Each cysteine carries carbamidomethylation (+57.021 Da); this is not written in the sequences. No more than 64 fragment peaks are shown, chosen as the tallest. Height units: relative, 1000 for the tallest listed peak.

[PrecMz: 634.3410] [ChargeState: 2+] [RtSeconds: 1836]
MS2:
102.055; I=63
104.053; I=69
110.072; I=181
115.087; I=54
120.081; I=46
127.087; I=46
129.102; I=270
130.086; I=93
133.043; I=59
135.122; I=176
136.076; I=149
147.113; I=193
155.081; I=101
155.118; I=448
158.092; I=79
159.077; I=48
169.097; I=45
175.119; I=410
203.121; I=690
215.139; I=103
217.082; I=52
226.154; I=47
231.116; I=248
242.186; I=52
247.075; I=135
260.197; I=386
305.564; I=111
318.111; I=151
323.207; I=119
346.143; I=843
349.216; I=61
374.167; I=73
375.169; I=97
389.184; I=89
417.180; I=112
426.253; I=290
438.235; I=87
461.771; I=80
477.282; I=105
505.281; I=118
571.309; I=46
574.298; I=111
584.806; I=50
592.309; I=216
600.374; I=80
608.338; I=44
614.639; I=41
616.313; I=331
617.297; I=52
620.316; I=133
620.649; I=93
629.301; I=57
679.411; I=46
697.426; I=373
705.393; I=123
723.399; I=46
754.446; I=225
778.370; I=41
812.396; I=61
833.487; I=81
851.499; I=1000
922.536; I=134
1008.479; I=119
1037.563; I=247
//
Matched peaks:
y1 +K: 147.11
y2 +L: 260.20
y5 +PKD: 600.37
y6 +P: 697.43
y6²⁺: 349.22
y7 +G: 754.45
y8 +P: 851.50
y8²⁺: 426.25
y9 +A: 922.54
y9²⁺: 461.77
y10 +D: 1037.56
y11²⁺ +M: 584.81
b2 +VM: 231.12
b3 +D: 346.14
b4 +A: 417.18
b10: 1008.48
y1-H2O: 129.10
y1-NH3: 130.09
y2-H2O: 242.19
y6-H2O: 679.41
y8-H2O: 833.49
a2: 203.12
a4: 389.18
internal PG-CO: 127.09
internal PG: 155.08
internal AP: 169.10
internal PK: 226.15
internal MD: 247.08
internal MDA: 318.11
internal PPK: 323.21
internal PPKD: 438.24
internal PGPPK: 477.28
internal PGPPKD: 592.31
immonium M: 104.05
Call: VMDAPGPPKDLK (very strong)
Modified residues: none
Molecular formula: C56H94N14O17S
Monoisotopic mass: 1266.6642 Da
Error: +2.6 ppm
Share of listed intensity explained: 67%
Cleavages seen: 9 of 11
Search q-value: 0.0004
Taxon: Mus musculus
Order not fixed by the main ion series: P8-D10

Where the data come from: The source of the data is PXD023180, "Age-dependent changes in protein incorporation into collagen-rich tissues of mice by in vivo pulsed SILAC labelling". Sample origin: Mus musculus. The sample: treatment: pulsed SILAC heavy lysine diet. Cleavage enzyme: trypsin. Peptides were fragmented with HCD.